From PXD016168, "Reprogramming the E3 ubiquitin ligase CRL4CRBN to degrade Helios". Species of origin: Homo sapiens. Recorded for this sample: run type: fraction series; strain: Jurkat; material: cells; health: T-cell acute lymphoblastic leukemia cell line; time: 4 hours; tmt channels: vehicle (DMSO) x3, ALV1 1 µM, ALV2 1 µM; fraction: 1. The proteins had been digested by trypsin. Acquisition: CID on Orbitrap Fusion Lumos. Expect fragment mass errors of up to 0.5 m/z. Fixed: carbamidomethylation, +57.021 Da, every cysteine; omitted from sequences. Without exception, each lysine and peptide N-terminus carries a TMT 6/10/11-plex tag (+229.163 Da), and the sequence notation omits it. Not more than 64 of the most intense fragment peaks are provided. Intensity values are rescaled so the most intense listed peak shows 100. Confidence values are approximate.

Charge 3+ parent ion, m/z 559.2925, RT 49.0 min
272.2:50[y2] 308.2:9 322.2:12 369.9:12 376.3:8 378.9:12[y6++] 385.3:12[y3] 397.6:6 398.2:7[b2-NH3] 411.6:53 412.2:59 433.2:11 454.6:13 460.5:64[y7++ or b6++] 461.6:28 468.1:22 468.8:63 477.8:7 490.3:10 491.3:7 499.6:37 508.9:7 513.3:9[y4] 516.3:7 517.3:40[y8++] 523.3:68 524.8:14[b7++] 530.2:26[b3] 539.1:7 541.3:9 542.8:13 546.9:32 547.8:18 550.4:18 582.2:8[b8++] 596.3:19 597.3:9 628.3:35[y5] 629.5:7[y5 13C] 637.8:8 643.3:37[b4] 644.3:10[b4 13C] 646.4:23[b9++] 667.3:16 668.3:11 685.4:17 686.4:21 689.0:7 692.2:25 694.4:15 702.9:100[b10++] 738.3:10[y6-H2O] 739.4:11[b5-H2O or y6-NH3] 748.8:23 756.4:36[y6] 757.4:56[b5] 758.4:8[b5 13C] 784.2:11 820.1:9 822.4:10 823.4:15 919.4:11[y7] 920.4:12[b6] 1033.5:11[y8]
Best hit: ANDINYQDQIPR, 99%
Formula: C69[13C]4H115N20[15N]O24; Theoretical neutral mass: 1674.8528 Da; Mass error: +1.7 ppm; Explained intensity: 45%; Bond coverage: 8 of 11; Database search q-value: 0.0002; Organism: Homo sapiens; Precursor neutral mass: 1674.856 Da